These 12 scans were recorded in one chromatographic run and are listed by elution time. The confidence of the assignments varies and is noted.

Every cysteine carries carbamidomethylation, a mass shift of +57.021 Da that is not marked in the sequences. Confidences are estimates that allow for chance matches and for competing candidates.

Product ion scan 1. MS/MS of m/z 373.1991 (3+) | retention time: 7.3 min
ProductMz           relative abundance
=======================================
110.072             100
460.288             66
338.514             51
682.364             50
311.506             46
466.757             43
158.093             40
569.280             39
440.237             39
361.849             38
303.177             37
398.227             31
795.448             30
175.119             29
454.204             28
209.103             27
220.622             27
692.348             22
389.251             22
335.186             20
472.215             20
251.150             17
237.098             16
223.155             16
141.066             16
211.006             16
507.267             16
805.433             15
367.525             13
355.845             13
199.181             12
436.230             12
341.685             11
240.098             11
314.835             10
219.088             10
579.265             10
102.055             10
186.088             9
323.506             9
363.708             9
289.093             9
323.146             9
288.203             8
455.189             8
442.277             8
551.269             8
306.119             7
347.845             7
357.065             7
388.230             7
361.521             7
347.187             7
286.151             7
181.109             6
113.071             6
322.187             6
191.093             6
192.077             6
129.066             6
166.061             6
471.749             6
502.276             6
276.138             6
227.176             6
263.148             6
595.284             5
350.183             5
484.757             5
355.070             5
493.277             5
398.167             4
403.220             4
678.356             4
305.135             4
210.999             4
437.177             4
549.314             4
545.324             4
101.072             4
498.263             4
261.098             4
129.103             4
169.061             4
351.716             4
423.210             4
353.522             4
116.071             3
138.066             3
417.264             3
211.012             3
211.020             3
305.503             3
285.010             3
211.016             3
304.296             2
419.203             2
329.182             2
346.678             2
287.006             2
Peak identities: 175.119 y1 | 303.177 y2 | 440.237 y3 | 220.622 y3++ | 569.280 y4 | 682.364 y5 | 341.685 y5++ | 795.448 y6 | 398.227 y6++ | 466.757 y7++ | 311.506 y7+++ | 502.276 y8++ | 335.186 y8+++ | 186.088 b2 | 323.146 b3 | 436.230 b4 | 549.314 b5 | 678.356 b6 | 286.151 y2-NH3 | 423.210 y3-NH3 | 551.269 y4-H2O | 276.138 y4-H2O++ | 169.061 b2-NH3 | 305.135 b3-H2O | 306.119 b3-NH3 | 419.203 b4-NH3 | 158.093 a2 | 367.525 parent-NH3+++ | 181.109 internal-AH-CO | 199.181 internal-LI-CO | 209.103 internal-AH | 223.155 internal-HL-CO | 227.176 internal-LI | 251.150 internal-HL | 322.187 internal-AHL | 493.277 internal-HLIE | 101.072 Q immonium | 102.055 E immonium | 110.072 H immonium
Putative peptide: NAHLIEHQR
Assignment confidence: almost certain

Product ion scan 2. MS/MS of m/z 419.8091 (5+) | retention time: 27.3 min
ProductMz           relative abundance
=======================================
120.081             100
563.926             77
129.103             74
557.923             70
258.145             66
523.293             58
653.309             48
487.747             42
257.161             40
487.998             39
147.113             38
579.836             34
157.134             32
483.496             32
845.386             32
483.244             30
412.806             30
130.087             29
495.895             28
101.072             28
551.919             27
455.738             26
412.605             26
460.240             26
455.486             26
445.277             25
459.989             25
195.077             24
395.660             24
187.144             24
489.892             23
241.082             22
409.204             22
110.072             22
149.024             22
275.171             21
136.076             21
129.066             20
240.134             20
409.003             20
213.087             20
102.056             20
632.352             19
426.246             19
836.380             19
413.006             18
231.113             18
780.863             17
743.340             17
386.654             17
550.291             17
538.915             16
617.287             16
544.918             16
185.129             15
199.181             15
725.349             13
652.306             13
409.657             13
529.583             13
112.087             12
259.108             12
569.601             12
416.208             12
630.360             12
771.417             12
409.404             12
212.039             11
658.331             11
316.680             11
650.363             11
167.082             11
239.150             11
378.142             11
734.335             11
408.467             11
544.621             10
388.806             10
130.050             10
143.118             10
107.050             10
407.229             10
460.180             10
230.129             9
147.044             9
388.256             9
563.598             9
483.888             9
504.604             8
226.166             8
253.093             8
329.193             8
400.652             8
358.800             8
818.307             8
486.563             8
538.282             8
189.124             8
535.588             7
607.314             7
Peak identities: 147.113 y1 | 275.171 y2 | 388.256 y3 | 445.277 y4 | 523.293 y9++ | 579.836 y10++ | 630.360 y11++ | 504.604 y13+++ | 550.291 y14+++ | 129.103 y1-H2O | 130.087 y1-NH3 | 257.161 y2-H2O | 258.145 y2-NH3 | 241.082 b2-H2O | 818.307 b7-H2O | 409.657 b7-H2O++ | 460.180 b8-H2O++ | 743.340 b13-H2O++ | 845.386 b15-H2O++ | 102.056 a1 | 416.208 parent-H2O^5 | 101.072 Q immonium | 110.072 H immonium | 112.087 R-NH3 immonium | 120.081 F immonium
Putative peptide: EESTHDHTIERPAFGIQK
Assignment confidence: almost certain

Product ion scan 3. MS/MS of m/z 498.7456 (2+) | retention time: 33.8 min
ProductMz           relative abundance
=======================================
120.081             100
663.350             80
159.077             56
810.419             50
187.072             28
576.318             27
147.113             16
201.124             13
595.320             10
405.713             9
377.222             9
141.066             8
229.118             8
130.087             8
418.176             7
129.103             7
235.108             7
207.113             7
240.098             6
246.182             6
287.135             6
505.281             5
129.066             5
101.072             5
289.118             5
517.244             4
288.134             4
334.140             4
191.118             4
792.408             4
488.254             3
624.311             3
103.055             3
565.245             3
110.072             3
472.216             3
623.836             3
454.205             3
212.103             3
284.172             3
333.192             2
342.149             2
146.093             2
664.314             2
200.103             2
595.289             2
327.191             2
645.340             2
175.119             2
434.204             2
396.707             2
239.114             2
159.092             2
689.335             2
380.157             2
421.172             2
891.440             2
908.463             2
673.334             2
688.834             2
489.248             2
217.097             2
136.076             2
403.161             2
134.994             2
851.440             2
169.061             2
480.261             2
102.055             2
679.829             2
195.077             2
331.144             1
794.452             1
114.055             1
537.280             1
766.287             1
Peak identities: 147.113 y1 | 246.182 y2 | 377.222 y3 | 505.281 y4 | 576.318 y5 | 663.350 y6 | 810.419 y7 | 405.713 y7++ | 187.072 b2 | 334.140 b3 | 421.172 b4 | 129.103 y1-H2O | 130.087 y1-NH3 | 488.254 y4-NH3 | 645.340 y6-H2O | 792.408 y7-H2O | 396.707 y7-H2O++ | 169.061 b2-H2O | 403.161 b4-H2O | 159.077 a2 | 200.103 internal-AQ | 207.113 internal-FS-CO | 217.097 internal-FS-H2O | 235.108 internal-FS | 287.135 internal-SAQ | 331.144 internal-AQM | 418.176 internal-SAQM | 434.204 internal-FSAQ | 101.072 Q immonium | 120.081 F immonium
Putative peptide: DAFSAQMVK
Assignment confidence: almost certain

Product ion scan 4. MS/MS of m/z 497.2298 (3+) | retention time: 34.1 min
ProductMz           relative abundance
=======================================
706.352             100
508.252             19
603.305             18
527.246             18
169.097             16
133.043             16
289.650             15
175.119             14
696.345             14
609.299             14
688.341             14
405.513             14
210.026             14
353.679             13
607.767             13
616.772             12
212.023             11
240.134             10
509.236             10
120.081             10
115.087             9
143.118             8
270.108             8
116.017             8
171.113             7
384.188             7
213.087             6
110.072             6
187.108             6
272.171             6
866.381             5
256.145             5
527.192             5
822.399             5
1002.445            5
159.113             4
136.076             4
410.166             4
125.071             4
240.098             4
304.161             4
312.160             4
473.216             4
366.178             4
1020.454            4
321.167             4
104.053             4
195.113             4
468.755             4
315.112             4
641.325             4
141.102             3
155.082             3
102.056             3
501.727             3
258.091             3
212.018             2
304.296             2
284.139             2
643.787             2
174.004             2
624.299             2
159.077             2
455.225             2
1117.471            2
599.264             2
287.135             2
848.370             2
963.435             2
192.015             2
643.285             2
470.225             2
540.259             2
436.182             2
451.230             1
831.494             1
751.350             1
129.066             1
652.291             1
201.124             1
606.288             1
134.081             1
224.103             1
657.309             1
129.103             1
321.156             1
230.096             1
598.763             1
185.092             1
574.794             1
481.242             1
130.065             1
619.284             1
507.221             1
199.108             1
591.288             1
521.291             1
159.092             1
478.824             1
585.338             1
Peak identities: 175.119 y1 | 304.161 y2 | 451.230 y3 | 508.252 y4 | 609.299 y5 | 706.352 y6 | 353.679 y6++ | 866.381 y7 | 963.435 y8 | 1020.454 y9 | 616.772 y11++ | 652.291 y12++ | 187.108 b2 | 470.225 b5 | 527.246 b6 | 624.299 b7 | 287.135 y2-NH3 | 591.288 y5-H2O | 688.341 y6-H2O | 848.370 y7-H2O | 473.216 y8-H2O++ | 1002.445 y9-H2O | 501.727 y9-H2O++ | 1117.471 y10-H2O | 607.767 y11-H2O++ | 643.285 y12-H2O++ | 169.097 b2-H2O | 240.134 b3-H2O | 509.236 b6-H2O | 606.288 b7-H2O | 159.113 a2 | 155.082 internal-GP | 159.077 internal-SA | 171.113 internal-PT-CO | 185.092 internal-PD-CO | 199.108 internal-PT | 213.087 internal-PD | 230.096 internal-PC-CO | 258.091 internal-PC | 270.108 internal-PDG | 315.112 internal-GPC | 527.192 internal-PDGPC | 102.056 E immonium | 120.081 F immonium | 133.043 C(cam) immonium | 643.787 y12-H2O++ iso1
Putative peptide: VSAPDGPCPTGFER
Assignment confidence: almost certain

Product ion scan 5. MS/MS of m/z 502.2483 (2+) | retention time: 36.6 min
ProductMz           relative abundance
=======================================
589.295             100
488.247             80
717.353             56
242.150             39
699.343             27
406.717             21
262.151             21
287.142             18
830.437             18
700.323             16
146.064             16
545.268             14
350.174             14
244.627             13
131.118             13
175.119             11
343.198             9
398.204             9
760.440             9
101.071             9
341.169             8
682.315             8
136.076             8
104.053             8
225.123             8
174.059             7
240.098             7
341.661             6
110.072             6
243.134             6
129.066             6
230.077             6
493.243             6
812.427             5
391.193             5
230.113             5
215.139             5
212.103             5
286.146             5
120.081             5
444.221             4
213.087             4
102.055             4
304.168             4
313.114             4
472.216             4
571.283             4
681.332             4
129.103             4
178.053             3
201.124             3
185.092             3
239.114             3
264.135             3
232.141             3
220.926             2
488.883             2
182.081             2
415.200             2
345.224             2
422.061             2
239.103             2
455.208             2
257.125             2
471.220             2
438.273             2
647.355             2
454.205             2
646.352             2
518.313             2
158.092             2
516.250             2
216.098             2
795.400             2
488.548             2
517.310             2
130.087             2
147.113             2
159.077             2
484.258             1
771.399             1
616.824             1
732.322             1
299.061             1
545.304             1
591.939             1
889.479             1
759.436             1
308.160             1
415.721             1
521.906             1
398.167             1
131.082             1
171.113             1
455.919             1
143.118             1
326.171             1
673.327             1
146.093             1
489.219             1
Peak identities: 175.119 y1 | 262.151 y2 | 391.193 y3 | 488.247 y4 | 244.627 y4++ | 589.295 y5 | 717.353 y6 | 830.437 y7 | 415.721 y7++ | 174.059 b1 | 287.142 b2 | 415.200 b3 | 516.250 b4 | 158.092 y1-NH3 | 471.220 y4-NH3 | 571.283 y5-H2O | 286.146 y5-H2O++ | 699.343 y6-H2O | 700.323 y6-NH3 | 350.174 y6-H2O++ | 812.427 y7-H2O | 406.717 y7-H2O++ | 146.064 a1 | 493.243 parent-H2O++ | 212.103 internal-QT-H2O | 230.113 internal-QT | 242.150 internal-LQ | 343.198 internal-LQT | 101.071 Q immonium | 102.055 E immonium | 104.053 M immonium
Putative peptide: (+42.01)-MLQTPESR
Assignment confidence: almost certain

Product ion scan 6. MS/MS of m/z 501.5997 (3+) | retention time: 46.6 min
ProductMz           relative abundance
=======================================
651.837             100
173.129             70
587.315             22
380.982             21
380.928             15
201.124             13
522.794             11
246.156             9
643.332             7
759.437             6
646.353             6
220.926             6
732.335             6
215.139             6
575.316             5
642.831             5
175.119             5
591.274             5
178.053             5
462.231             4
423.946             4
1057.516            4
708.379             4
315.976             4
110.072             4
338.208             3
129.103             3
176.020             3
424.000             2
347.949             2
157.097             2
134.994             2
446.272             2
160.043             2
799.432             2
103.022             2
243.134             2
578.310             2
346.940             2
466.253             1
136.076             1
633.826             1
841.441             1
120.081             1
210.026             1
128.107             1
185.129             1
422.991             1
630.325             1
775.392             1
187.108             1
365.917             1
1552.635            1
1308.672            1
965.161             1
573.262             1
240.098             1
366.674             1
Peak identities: 175.119 y1 | 246.156 y2 | 462.231 y4 | 591.274 y5 | 775.392 y7 | 466.253 y8++ | 522.794 y9++ | 587.315 y10++ | 651.837 y11++ | 708.379 y12++ | 201.124 b2 | 799.432 b7 | 573.262 y5-H2O | 578.310 y10-H2O++ | 642.831 y11-H2O++ | 173.129 a2 | 185.129 internal-AL | 215.139 internal-LE-CO | 243.134 internal-LE | 643.332 y11-H2O++ iso1
Putative peptide: SLEELRALESEAR
Assignment confidence: almost certain

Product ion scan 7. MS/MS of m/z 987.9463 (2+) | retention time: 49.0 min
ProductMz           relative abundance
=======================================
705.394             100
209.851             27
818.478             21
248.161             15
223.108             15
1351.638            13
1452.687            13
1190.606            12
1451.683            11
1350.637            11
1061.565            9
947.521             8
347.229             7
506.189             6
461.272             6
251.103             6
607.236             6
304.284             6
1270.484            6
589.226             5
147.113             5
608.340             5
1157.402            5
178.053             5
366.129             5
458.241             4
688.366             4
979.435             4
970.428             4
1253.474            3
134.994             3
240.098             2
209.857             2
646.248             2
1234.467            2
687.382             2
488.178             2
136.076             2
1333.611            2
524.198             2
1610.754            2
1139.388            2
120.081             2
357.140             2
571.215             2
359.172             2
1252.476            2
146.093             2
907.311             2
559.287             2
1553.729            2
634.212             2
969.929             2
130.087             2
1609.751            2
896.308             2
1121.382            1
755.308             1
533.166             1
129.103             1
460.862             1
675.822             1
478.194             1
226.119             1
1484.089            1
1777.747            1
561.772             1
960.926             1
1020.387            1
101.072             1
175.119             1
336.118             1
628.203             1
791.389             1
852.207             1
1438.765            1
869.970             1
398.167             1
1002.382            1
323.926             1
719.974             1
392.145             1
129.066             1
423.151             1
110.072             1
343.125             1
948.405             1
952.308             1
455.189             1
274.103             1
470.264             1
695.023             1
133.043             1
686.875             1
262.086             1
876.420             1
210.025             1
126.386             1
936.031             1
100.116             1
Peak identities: 147.113 y1 | 248.161 y2 | 347.229 y3 | 461.272 y4 | 608.340 y5 | 705.394 y6 | 818.478 y7 | 947.521 y8 | 1061.565 y9 | 1190.606 y10 | 1350.637 y11 | 675.822 y11++ | 1451.683 y12 | 1609.751 y14 | 251.103 b2 | 366.129 b3 | 423.151 b4 | 524.198 b5 | 1157.402 b10 | 1270.484 b11 | 129.103 y1-H2O | 130.087 y1-NH3 | 687.382 y6-H2O | 688.366 y6-NH3 | 1333.611 y11-NH3 | 506.189 b5-H2O | 607.236 b6-H2O | 896.308 b8-H2O | 1139.388 b10-H2O | 1252.476 b11-H2O | 1253.474 b11-NH3 | 223.108 a2 | 979.435 parent-NH3++ | 262.086 internal-TC | 274.103 internal-N(+0.98)GT | 336.118 internal-YN(+0.98)G | 359.172 internal-PFN | 458.241 internal-PFNV | 533.166 internal-CENE | 559.287 internal-PFNVT | 120.081 F immonium | 133.043 C(cam) immonium | 136.076 Y immonium | 1351.638 y11 iso1 | 1452.687 y12 iso1 | 1610.754 y14 iso1
Putative peptide: SYN(+0.98)GTTCENELPFNVTK
Assignment confidence: almost certain

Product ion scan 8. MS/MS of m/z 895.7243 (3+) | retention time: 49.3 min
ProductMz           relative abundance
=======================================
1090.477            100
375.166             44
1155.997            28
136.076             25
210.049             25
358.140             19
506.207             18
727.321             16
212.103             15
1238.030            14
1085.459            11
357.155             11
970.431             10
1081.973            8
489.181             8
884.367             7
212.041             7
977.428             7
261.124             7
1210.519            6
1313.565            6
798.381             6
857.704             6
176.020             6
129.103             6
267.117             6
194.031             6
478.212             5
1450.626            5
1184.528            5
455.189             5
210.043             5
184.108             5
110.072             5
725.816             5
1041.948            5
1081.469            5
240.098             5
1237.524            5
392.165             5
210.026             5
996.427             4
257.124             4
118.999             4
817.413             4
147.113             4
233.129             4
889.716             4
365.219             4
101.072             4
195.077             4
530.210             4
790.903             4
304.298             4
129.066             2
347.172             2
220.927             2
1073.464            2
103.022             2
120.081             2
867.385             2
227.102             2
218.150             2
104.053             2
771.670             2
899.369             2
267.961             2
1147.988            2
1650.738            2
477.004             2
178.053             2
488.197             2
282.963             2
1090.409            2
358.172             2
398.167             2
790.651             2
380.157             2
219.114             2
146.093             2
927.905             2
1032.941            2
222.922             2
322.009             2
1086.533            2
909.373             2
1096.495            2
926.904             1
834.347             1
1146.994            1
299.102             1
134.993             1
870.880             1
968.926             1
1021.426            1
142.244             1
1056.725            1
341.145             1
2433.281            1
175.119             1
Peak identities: 147.113 y1 | 218.150 y2 | 365.219 y3 | 798.381 y7 | 970.431 y9 | 1085.459 y10 | 1184.528 y11 | 1313.565 y12 | 1450.626 y13 | 725.816 y13++ | 1650.738 y15 | 926.904 y17++ | 977.428 y18++ | 1041.948 y19++ | 1090.477 y20++ | 1155.997 y21++ | 1237.524 y22++ | 857.704 y23+++ | 212.103 b2 | 375.166 b3 | 506.207 b4 | 129.103 y1-H2O | 1032.941 y19-H2O++ | 1081.469 y20-H2O++ | 1081.973 y20-NH3++ | 1146.994 y21-H2O++ | 195.077 b2-NH3 | 357.155 b3-H2O | 358.140 b3-NH3 | 488.197 b4-H2O | 489.181 b4-NH3 | 184.108 a2 | 347.172 a3 | 478.212 a4 | 889.716 parent-H2O+++ | 219.114 internal-FA | 227.102 internal-PE | 233.129 internal-PY-CO | 261.124 internal-PY | 392.165 internal-PYM | 530.210 internal-PETSD | 104.053 M immonium | 110.072 H immonium | 120.081 F immonium | 136.076 Y immonium
Putative peptide: NPYMPETSDSLHEVDGDNTSMFAK
Assignment confidence: almost certain

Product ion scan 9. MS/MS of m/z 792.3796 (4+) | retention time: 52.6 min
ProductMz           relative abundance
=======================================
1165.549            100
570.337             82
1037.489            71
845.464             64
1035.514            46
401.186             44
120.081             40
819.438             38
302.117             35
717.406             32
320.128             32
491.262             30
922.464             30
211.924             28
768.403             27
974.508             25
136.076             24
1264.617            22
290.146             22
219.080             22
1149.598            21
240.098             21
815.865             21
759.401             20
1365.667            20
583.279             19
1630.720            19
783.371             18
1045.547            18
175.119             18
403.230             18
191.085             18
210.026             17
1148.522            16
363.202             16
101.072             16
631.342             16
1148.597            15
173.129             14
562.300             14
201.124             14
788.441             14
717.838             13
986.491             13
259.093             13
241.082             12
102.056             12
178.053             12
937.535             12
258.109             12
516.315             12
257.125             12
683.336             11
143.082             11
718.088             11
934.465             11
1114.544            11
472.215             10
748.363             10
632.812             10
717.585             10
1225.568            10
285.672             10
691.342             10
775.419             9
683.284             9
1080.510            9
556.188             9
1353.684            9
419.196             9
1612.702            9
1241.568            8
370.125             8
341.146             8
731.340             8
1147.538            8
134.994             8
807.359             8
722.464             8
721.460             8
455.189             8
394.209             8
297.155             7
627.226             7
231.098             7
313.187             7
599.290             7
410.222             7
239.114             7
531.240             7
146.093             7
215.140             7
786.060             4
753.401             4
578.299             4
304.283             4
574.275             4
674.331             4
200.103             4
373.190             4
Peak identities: 175.119 y1 | 570.337 y5 | 285.672 y5++ | 717.406 y6 | 788.441 y7 | 845.464 y8 | 974.508 y9 | 1045.547 y10 | 768.403 y15++ | 259.093 b2 | 1630.720 b15 | 815.865 b15++ | 578.299 y11-H2O++ | 759.401 y15-H2O++ | 241.082 b2-H2O | 370.125 b3-H2O | 556.188 b5-H2O | 627.226 b6-H2O | 1612.702 b15-H2O | 102.056 a1 | 231.098 a2 | 240.098 internal-EGA-H2O | 258.109 internal-EGA | 297.155 internal-PAQ | 363.202 internal-PPPA | 373.190 internal-GAFP | 394.209 internal-PPAQ | 491.262 internal-PPPAQ | 562.300 internal-PPPAQA | 101.072 Q immonium | 120.081 F immonium
Putative peptide: EEEEGASSEVADRLQPPPAQAEGAFPNLAR as its M+1 isotope
Assignment confidence: more likely than not
Lower-ranked matches: EEEEGASSEVADRLQPPPAQ(+0.98)AEGAFPNLAR [less likely]

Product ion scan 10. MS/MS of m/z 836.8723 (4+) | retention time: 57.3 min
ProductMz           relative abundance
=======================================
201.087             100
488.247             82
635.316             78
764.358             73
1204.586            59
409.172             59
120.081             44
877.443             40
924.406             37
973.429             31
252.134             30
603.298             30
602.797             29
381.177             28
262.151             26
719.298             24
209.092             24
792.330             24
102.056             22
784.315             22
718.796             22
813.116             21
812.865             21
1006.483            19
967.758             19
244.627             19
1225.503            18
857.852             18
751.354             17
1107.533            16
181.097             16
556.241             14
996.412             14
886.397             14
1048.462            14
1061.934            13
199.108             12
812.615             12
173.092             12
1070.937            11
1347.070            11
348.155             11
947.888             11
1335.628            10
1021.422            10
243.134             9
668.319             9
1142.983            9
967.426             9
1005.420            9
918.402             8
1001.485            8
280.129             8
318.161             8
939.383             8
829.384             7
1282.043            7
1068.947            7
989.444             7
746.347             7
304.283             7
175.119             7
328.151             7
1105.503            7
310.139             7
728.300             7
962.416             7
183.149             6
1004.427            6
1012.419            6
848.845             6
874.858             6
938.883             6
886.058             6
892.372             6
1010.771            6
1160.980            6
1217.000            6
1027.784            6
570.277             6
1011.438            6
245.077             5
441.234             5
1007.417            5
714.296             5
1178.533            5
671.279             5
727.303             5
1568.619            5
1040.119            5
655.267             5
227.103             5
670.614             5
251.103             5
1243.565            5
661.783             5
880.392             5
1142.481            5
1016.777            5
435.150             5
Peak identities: 175.119 y1 | 262.151 y2 | 488.247 y4 | 244.627 y4++ | 635.316 y5 | 318.161 y5++ | 764.358 y6 | 877.443 y7 | 1006.483 y8 | 1107.533 y9 | 1204.586 y10 | 602.797 y10++ | 1335.628 y11 | 668.319 y11++ | 1048.462 y17++ | 1178.533 y19++ | 886.058 y23+++ | 924.406 y24+++ | 973.429 y25+++ | 1040.119 y27+++ | 227.103 b2 | 1005.420 b18++ | 670.614 b18+++ | 1070.937 b19++ | 714.296 b19+++ | 746.347 y6-H2O | 209.092 b2-H2O | 280.129 b3-H2O | 409.172 b4-H2O | 556.241 b5-H2O | 996.412 b18-H2O++ | 1061.934 b19-H2O++ | 1160.980 b21-H2O++ | 1225.503 b22-H2O++ | 1282.043 b23-H2O++ | 1347.070 b24-NH3++ | 102.056 a1 | 199.108 a2 | 173.092 internal-AE-CO | 201.087 internal-AE | 243.134 internal-EI | 310.139 internal-PTE-H2O | 328.151 internal-PTE | 348.155 internal-AEF | 435.150 internal-FN(+0.98)GD | 441.234 internal-PTEI | 570.277 internal-PTEIE | 120.081 F immonium | 603.298 y10++ iso1 | 886.397 y23+++ iso1
Putative peptide: EPAEFN(+0.98)GDGAFLHDNHEQMPTEIEFPESR
Assignment confidence: more likely than not
Lower-ranked matches: EPAEFNGDGAFLHDNHEQMPTEIEFPESR as its M+1 isotope [less likely]
The extra dalton could be deamidation or an isotope peak.

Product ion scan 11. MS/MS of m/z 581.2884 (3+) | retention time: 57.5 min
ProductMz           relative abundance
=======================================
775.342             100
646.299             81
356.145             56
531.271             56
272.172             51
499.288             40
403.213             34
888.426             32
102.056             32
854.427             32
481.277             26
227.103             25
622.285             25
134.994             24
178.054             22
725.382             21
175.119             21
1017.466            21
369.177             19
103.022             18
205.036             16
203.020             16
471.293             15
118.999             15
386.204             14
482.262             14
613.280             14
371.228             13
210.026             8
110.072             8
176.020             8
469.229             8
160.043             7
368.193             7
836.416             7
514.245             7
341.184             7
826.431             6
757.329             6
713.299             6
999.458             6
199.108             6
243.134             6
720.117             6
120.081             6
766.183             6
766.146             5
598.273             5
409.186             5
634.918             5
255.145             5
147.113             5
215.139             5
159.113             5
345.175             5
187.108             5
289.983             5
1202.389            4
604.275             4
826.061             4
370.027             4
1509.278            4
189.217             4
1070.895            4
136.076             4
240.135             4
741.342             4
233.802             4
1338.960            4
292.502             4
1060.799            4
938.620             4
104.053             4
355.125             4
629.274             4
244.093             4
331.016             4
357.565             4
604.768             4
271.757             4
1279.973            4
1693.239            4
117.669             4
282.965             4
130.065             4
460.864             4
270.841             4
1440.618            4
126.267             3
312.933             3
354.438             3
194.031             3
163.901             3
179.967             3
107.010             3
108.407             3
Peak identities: 175.119 y1 | 272.172 y2 | 403.213 y3 | 531.271 y4 | 646.299 y5 | 775.342 y6 | 888.426 y7 | 1017.466 y8 | 622.285 y10++ | 386.204 b4 | 499.288 b5 | 725.382 b7 | 854.427 b8 | 255.145 y2-NH3 | 514.245 y4-NH3 | 629.274 y5-NH3 | 757.329 y6-H2O | 999.458 y8-H2O | 613.280 y10-H2O++ | 368.193 b4-H2O | 369.177 b4-NH3 | 481.277 b5-H2O | 482.262 b5-NH3 | 836.416 b8-H2O | 471.293 a5 | 826.431 a8 | 199.108 internal-PE-CO | 215.139 internal-EL-CO | 227.103 internal-PE | 243.134 internal-EL | 244.093 internal-DQ | 356.145 internal-PEE | 371.228 internal-GSLL | 469.229 internal-LPEE | 598.273 internal-PEELE | 713.299 internal-PEELED | 102.056 E immonium | 104.053 M immonium
Putative peptide: QGSLLPEELEDQMPR
Assignment confidence: almost certain

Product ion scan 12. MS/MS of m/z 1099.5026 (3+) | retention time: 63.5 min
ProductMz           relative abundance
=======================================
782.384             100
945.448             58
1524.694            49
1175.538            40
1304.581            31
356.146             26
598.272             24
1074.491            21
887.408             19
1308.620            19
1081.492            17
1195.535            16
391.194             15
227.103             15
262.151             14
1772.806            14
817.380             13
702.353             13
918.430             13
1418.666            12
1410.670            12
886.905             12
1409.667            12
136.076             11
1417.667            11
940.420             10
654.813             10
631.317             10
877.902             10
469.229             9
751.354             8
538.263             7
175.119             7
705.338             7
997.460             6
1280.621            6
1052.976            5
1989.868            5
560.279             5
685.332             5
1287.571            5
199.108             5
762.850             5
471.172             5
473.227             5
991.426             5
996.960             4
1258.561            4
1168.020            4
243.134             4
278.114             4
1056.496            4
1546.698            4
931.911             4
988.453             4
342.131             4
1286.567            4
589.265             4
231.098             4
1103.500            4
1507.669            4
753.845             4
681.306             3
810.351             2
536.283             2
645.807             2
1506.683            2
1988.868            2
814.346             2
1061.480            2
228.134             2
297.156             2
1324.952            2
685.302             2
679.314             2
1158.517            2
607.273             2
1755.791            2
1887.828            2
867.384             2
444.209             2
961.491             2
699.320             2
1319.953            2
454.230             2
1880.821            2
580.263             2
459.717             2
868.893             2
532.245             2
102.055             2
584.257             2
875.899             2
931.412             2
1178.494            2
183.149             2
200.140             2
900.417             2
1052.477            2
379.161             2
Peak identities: 175.119 y1 | 262.151 y2 | 391.194 y3 | 538.263 y4 | 685.332 y5 | 782.384 y6 | 945.448 y7 | 473.227 y7++ | 1074.491 y8 | 1175.538 y9 | 1304.581 y10 | 1417.667 y11 | 1546.698 y12 | 1772.806 y14 | 886.905 y14++ | 1887.828 y15 | 1988.868 y16 | 560.279 b5 | 631.317 b6 | 702.353 b7 | 817.380 b8 | 918.430 b9 | 459.717 b9++ | 1081.492 b10 | 1195.535 b11 | 598.272 b11++ | 1308.620 b12 | 654.813 b12++ | 1409.667 b13 | 705.338 b13++ | 1524.694 b14 | 762.850 b14++ | 875.899 b16++ | 940.420 b17++ | 996.960 b18++ | 1061.480 b19++ | 1158.517 y9-NH3 | 1286.567 y10-H2O | 1755.791 y14-NH3 | 877.902 y14-H2O++ | 900.417 b9-H2O | 532.245 b10-H2O++ | 589.265 b11-H2O++ | 645.807 b12-H2O++ | 1506.683 b14-H2O | 1507.669 b14-NH3 | 753.845 b14-H2O++ | 867.384 b16-NH3++ | 931.412 b17-H2O++ | 931.911 b17-NH3++ | 988.453 b18-NH3++ | 1052.477 b19-H2O++ | 1052.976 b19-NH3++ | 1103.500 b20-NH3++ | 1168.020 b21-NH3++ | 1280.621 a12 | 199.108 internal-PE-CO | 200.140 internal-NI-CO | 227.103 internal-PE | 228.134 internal-NI | 231.098 internal-ET | 243.134 internal-EL | 278.114 internal-YN | 342.131 internal-DPE | 356.146 internal-PEE | 379.161 internal-TYN | 444.209 internal-NITD | 469.229 internal-PEEL | 471.172 internal-DPEE | 699.320 internal-PEELET | 102.055 E immonium | 136.076 Y immonium | 887.408 y14++ iso1 | 997.460 b18++ iso1 | 1287.571 y10-H2O iso1 | 1410.670 b13 iso1 | 1418.666 y11 iso1
Putative peptide: SRNTTAADTYNITDPEELETEYPFFESR
Assignment confidence: almost certain

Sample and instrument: The sample originates from Homo sapiens. Conditions of this sample: strain: U2OS; material: cells; method: Q Exactive HF; fraction: F2. Protein cleavage by trypsin. For these spectra the fragmentation method was HCD.